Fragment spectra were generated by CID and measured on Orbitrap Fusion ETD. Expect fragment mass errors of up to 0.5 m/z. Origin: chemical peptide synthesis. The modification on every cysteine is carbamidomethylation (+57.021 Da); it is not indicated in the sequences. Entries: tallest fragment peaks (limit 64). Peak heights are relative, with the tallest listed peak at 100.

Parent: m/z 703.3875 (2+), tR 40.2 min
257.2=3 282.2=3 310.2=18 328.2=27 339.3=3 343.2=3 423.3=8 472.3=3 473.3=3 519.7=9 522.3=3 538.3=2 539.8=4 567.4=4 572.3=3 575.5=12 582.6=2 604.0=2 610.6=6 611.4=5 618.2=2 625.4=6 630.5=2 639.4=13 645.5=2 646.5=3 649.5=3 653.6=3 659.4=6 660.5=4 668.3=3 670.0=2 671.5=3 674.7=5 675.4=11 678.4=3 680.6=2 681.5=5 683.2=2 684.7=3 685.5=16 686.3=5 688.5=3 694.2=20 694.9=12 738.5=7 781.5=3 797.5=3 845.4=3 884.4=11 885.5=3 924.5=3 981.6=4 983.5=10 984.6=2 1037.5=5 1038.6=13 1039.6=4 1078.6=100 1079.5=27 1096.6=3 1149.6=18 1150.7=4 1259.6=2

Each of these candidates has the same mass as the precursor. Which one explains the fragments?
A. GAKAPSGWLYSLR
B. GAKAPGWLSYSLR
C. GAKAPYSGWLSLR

Option B.

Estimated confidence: firm
Fragment assignments: y4 538.3; y5 625.4; y6 738.5; y7 924.5; y8 981.6; y9 1078.6; y9²⁺ 539.8; y10 1149.6; y10²⁺ 575.5; y11²⁺ 639.4; b3 257.2; b4 328.2; b7 668.3; b8 781.5; y11-H2O 1259.6; b4-H2O 310.2; precursor-H2O²⁺ 694.2; y9 isotope 1079.5; y10 isotope 1150.7